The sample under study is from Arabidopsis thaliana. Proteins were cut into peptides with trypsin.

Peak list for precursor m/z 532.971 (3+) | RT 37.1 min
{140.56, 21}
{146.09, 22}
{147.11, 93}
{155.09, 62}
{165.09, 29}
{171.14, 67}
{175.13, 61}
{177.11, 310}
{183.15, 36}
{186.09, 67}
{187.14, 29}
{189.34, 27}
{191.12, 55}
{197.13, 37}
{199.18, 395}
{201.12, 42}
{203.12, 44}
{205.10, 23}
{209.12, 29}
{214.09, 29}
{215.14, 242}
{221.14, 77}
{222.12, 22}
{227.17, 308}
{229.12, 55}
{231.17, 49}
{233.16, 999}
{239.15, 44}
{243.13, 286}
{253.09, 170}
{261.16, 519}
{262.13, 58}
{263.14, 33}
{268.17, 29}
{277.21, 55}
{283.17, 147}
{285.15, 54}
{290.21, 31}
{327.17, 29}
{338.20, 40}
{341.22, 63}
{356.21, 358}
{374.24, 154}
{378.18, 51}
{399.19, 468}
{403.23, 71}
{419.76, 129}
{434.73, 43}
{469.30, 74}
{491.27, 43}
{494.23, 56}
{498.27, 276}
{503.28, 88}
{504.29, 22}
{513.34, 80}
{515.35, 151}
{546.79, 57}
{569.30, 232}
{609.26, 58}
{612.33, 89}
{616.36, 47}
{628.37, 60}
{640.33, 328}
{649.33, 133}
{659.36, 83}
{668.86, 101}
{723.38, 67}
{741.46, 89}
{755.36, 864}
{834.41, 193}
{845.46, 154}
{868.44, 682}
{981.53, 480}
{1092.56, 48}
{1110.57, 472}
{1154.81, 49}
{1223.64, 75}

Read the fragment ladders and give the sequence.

The precursor m/z of 532.971 at charge 3+ translates to a neutral mass of 1595.891 Da.

y ladder from the C-terminus, baseline water + proton = 19.018:
y ion 399.19: +380.17 = a gap of unknown composition
y ion 498.27: +99.08 = V
y ion 569.30: +71.03 = A
y ion 640.33: +71.03 = A
y ion 755.36: +115.03 = D
y ion 868.44: +113.08 = L/I
y ion 981.53: +113.09 = L/I
y ion 1110.57: +129.04 = E
y ion 1223.64: +113.07 = L/I
MH+ exceeds the last y ion by 373.26, corresponding to a gap of unknown composition

b series, N-terminal end first, starting from the mass of a proton (1.007):
b2 261.16: +260.15 = a gap that may be F + L/I (this step gives no order)
b3 374.24: +113.08 = L/I
b5 616.36: +242.12 = a gap that may be E + L/I, or K + N, or N + Q (this step gives no order)

From these steps alone: [gap 260.15]LLELLDAAV[gap 380.17]. Each L may be isoleucine.

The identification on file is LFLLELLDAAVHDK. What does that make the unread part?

260.15 Da is LF, whose residues add up to 260.152.
380.17 Da is HDK, whose residues add up to 380.181.
Peptide mass: 1595.892 Da (calculated).

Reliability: secure, 99%
Assignments: 399.19 y3 | 498.27 y4 | 569.30 y5 | 285.15 y5++ | 640.33 y6 | 755.36 y7 | 378.18 y7++ | 868.44 y8 | 434.73 y8++ | 981.53 y9 | 491.27 y9++ | 1110.57 y10 | 1223.64 y11 | 612.33 y11++ | 668.86 y12++ | 261.16 b2 | 374.24 b3 | 616.36 b5 | 1092.56 y10-H2O | 546.79 y10-H2O++ | 233.16 a2 | 199.18 int LL-CO | 201.12 int LD-CO | 215.14 int LE-CO | 227.17 int LL | 229.12 int LD | 243.13 int LE | 253.09 int HD | 338.20 int LLE-H2O | 356.21 int LLE | 469.30 int LLEL | 503.28 int FLLE